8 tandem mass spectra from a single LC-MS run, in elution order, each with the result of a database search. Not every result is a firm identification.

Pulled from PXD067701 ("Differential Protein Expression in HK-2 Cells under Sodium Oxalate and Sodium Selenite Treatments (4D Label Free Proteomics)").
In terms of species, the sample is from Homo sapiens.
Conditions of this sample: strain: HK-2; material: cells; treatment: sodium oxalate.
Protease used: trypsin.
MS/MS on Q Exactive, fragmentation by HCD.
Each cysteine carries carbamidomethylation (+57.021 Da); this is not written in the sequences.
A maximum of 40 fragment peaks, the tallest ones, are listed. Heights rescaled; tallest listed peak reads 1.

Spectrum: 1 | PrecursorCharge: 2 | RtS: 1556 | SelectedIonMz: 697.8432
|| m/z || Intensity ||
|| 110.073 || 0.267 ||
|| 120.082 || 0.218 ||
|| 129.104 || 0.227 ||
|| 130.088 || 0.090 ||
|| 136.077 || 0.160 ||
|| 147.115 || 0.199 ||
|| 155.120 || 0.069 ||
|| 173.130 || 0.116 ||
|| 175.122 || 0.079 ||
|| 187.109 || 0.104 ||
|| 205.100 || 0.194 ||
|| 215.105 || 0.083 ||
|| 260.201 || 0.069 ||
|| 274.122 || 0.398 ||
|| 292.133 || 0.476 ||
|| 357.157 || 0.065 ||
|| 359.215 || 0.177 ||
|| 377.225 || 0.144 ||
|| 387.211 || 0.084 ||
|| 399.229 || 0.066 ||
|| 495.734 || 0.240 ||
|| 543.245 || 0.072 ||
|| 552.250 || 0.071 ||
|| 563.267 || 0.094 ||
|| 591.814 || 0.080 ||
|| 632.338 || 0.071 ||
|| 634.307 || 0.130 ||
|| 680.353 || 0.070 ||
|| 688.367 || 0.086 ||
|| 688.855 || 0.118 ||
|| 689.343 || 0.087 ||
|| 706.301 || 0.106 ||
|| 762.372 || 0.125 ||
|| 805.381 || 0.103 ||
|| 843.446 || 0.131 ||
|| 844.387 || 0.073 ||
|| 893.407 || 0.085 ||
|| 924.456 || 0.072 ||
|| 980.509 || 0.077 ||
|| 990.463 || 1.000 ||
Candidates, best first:
- DVEAHGPEWNLK, probability 70%
Precursor neutral mass: 1393.672 Da
Annotated peaks:
m/z 110.073: H immonium
m/z 129.104: y1-H2O
m/z 130.088: y1-NH3
m/z 147.115: y1
m/z 187.109: a2
m/z 215.105: b2
m/z 260.201: y2
m/z 552.250: b5
m/z 689.343: precursor-NH3^2+
m/z 843.446: y7
m/z 980.509: y8

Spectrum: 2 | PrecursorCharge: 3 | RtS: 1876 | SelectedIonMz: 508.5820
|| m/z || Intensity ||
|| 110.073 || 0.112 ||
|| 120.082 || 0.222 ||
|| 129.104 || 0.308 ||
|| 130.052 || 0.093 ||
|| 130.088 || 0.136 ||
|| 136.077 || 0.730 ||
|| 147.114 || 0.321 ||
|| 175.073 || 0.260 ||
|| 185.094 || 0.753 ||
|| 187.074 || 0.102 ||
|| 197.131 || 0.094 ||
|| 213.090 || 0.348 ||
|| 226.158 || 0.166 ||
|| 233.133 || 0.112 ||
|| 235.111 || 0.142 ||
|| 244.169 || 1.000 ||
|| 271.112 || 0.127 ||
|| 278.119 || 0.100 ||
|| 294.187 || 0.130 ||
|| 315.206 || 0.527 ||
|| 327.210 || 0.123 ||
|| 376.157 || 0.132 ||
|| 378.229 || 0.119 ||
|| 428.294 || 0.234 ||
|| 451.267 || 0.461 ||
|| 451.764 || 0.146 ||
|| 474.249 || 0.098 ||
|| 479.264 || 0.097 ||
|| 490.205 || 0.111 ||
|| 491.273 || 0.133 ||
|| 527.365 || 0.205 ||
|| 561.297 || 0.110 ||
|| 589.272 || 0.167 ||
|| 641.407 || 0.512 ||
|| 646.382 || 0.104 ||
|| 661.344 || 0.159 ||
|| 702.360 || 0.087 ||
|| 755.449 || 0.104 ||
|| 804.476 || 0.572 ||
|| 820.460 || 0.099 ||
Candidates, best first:
- DSSNYHGQDLLFK, probability 65%
Precursor neutral mass: 1522.724 Da
Annotated peaks:
m/z 110.073: H immonium
m/z 120.082: F immonium
m/z 129.104: y1-H2O
m/z 130.088: y1-NH3
m/z 136.077: Y immonium
m/z 147.114: y1
m/z 175.073: a2
m/z 294.187: y2
m/z 479.264: y8^2+
m/z 820.460: y7

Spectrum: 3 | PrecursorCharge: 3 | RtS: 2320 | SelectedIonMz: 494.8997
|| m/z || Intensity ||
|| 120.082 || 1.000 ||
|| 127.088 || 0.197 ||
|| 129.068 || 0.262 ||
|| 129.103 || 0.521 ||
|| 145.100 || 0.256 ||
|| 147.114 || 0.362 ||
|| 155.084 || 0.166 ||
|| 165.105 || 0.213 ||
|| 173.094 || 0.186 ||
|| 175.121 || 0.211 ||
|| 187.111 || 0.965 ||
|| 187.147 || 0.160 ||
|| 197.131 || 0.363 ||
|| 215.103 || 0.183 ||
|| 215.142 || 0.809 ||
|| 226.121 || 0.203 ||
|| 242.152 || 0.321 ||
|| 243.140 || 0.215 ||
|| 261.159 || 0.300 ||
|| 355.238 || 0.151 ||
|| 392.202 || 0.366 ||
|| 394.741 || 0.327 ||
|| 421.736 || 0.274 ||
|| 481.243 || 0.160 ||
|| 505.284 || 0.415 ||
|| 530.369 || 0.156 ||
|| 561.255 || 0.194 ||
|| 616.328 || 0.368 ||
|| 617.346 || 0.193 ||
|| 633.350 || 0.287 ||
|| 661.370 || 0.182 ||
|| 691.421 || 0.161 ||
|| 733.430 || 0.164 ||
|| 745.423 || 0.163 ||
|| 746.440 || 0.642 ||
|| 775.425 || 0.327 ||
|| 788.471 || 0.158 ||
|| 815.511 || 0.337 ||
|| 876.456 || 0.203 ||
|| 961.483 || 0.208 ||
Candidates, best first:
- DVFCGSQMHFVR, probability 60%
Precursor neutral mass: 1481.677 Da
Annotated peaks:
m/z 120.082: F immonium
m/z 175.121: y1
m/z 187.111: a2
m/z 215.103: b2
m/z 481.243: y8^2+
m/z 561.255: y9^2+
m/z 961.483: y8

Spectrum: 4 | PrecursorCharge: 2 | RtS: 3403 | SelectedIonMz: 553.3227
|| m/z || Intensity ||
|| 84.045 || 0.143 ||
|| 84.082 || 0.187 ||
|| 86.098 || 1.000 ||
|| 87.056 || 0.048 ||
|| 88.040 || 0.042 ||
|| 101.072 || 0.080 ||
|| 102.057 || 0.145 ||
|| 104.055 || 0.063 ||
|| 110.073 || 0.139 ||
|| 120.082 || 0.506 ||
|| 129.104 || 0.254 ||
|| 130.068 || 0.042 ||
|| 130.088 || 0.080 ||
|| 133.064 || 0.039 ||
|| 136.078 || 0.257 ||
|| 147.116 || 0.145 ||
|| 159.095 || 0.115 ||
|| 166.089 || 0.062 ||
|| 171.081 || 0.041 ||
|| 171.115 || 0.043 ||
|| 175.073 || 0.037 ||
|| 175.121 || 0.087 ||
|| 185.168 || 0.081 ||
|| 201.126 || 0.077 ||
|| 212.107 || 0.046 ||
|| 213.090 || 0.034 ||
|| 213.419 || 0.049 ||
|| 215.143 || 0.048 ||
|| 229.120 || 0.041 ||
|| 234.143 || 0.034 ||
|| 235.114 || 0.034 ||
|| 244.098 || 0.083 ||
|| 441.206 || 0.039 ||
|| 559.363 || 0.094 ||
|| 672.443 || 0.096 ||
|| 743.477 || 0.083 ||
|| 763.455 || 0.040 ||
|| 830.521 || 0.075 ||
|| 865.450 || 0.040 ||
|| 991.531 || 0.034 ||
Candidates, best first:
- SSTSALSAILR, probability 90%
Mods: none; Precursor mass error: +15.3 ppm; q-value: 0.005; Source protein: E3 ubiquitin-protein ligase HUWE1 (HUWE1, Q7Z6Z7); Precursor neutral mass: 1104.631 Da; Residues the ladder does not order: S7-L10
Annotated peaks:
m/z 86.098: L/I immonium
m/z 175.073: b2
m/z 175.121: y1
m/z 559.363: y5
m/z 672.443: y6
m/z 743.477: y7
m/z 830.521: y8

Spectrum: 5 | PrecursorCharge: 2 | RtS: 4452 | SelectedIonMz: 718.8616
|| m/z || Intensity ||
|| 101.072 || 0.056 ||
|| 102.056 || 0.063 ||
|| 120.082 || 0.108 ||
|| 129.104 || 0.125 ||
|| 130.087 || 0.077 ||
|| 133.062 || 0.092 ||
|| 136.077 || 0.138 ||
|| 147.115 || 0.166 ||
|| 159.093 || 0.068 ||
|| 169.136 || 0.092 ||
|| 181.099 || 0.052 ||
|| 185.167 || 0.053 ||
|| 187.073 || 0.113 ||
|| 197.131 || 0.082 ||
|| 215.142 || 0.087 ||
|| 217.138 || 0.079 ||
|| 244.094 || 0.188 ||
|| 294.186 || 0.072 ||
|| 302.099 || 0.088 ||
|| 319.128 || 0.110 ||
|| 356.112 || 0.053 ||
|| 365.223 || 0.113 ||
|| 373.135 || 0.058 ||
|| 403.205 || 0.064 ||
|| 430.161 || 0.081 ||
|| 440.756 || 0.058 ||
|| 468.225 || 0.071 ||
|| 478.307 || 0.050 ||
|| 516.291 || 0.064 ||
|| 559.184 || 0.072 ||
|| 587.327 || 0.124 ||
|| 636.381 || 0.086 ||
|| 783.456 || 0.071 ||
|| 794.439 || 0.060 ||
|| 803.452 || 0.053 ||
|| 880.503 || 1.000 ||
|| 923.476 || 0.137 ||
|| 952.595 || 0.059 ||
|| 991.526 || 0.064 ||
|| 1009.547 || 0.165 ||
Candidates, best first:
- EPTWEELELYK, probability 80%
Precursor neutral mass: 1435.709 Da
Annotated peaks:
m/z 102.056: a1
m/z 129.104: y1-H2O
m/z 130.087: y1-NH3
m/z 136.077: Y immonium
m/z 147.115: y1
m/z 159.093: W immonium
m/z 794.439: y6
m/z 923.476: y7

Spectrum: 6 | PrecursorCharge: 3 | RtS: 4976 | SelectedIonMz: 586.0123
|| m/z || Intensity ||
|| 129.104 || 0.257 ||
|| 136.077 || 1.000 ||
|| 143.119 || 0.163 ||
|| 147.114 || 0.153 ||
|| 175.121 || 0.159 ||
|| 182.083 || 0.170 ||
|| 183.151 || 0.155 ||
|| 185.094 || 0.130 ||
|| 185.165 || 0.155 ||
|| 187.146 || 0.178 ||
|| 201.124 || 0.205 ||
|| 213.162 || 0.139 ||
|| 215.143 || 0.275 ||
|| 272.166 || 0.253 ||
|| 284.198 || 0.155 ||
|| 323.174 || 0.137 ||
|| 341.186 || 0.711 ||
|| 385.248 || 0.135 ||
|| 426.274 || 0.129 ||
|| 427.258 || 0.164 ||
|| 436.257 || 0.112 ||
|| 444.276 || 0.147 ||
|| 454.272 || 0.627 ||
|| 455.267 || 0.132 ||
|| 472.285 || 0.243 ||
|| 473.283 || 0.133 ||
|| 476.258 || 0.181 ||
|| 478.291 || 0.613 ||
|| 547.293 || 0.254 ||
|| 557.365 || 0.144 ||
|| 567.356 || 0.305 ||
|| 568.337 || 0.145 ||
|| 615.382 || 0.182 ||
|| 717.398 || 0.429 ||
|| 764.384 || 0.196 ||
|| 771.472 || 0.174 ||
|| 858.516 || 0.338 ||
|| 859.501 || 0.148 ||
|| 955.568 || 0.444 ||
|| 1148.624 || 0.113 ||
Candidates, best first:
- LVAVITGGASGLGLATAER, probability 90%
Mods: none; Precursor mass error: +14.8 ppm; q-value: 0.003; Source protein: 3-hydroxyacyl-CoA dehydrogenase type-2 (HSD17B10, Q99714); Precursor neutral mass: 1755.015 Da; Residues the ladder does not order: L1-V2, V4-L12, G13-L14, T16-E18
Annotated peaks:
m/z 175.121: y1
m/z 185.165: a2
m/z 213.162: b2
m/z 284.198: b3
m/z 476.258: y4
m/z 547.293: y5
m/z 717.398: y7

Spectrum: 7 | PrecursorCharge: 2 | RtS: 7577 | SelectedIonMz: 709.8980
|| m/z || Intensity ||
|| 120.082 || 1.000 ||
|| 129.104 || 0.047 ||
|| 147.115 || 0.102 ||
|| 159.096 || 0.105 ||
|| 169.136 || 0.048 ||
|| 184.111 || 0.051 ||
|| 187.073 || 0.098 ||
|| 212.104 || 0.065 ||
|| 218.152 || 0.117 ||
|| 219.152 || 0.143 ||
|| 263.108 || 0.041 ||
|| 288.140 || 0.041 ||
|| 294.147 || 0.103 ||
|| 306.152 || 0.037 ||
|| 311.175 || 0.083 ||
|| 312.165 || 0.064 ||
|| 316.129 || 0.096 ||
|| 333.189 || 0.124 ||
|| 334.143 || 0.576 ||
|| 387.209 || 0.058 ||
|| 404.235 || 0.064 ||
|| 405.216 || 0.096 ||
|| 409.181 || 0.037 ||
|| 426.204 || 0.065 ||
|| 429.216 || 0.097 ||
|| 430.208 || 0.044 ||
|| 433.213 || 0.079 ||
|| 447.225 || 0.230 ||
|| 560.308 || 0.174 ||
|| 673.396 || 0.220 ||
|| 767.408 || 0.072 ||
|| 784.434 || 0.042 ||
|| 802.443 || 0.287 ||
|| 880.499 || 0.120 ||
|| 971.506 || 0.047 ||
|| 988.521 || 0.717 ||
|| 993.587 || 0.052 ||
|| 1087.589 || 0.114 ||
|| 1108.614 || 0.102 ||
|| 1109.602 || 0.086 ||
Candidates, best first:
- NPVDILTYVAWK, probability 99%
Mods: none; Precursor mass error: +14.7 ppm; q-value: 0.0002; Precursor neutral mass: 1417.781 Da; Residues the ladder does not order: N1-P2, T7-V9
Annotated peaks:
m/z 129.104: y1-H2O
m/z 147.115: y1
m/z 159.096: W immonium
m/z 184.111: a2
m/z 212.104: b2
m/z 294.147: b3-NH3
m/z 311.175: b3
m/z 333.189: y2
m/z 387.209: y3-NH3
m/z 404.235: y3
m/z 409.181: b4-NH3
m/z 426.204: b4
m/z 767.408: y6
m/z 880.499: y7
m/z 993.587: y8
m/z 1108.614: y9

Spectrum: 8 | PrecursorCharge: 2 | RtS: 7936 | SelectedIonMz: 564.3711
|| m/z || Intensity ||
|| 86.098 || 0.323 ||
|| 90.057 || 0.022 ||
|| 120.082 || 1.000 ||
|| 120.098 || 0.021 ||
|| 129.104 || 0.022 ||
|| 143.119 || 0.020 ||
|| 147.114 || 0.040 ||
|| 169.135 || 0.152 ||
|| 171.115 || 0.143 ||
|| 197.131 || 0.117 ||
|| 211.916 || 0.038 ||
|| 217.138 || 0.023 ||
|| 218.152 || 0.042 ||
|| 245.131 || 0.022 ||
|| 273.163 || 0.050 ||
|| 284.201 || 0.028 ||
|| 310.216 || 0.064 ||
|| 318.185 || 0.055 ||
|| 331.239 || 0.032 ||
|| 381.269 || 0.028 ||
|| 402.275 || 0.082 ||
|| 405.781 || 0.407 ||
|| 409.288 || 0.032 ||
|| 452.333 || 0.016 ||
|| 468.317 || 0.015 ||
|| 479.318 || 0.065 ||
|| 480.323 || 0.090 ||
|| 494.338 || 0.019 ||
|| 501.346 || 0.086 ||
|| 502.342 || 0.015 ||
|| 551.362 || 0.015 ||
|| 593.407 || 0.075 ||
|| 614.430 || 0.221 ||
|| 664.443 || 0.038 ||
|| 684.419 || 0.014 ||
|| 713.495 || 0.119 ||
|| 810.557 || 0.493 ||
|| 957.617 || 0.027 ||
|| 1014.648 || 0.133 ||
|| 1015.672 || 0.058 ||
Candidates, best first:
- IGFPVLVALAK, probability 99%
Mods: none; Precursor mass error: +14.4 ppm; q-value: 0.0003; Source protein: Signal peptide peptidase (HM13, Q8TCT9); Precursor neutral mass: 1126.728 Da; Residues the ladder does not order: none
Annotated peaks:
m/z 86.098: L/I immonium
m/z 120.082: F immonium
m/z 129.104: y1-H2O
m/z 143.119: a2
m/z 147.114: y1
m/z 169.135: PV-CO internal
m/z 171.115: b2
m/z 197.131: PV internal
m/z 217.138: FP-CO internal
m/z 218.152: y2
m/z 245.131: FP internal
m/z 284.201: LVA internal
m/z 310.216: PVL internal
m/z 318.185: b3
m/z 331.239: y3
m/z 402.275: y4
m/z 405.781: y8^2+
m/z 409.288: PVLV internal
m/z 479.318: y9^2+
m/z 480.323: PVLVA internal
m/z 501.346: y5
m/z 593.407: PVLVAL internal
m/z 614.430: y6
m/z 713.495: y7
m/z 810.557: y8
m/z 957.617: y9
m/z 1014.648: y10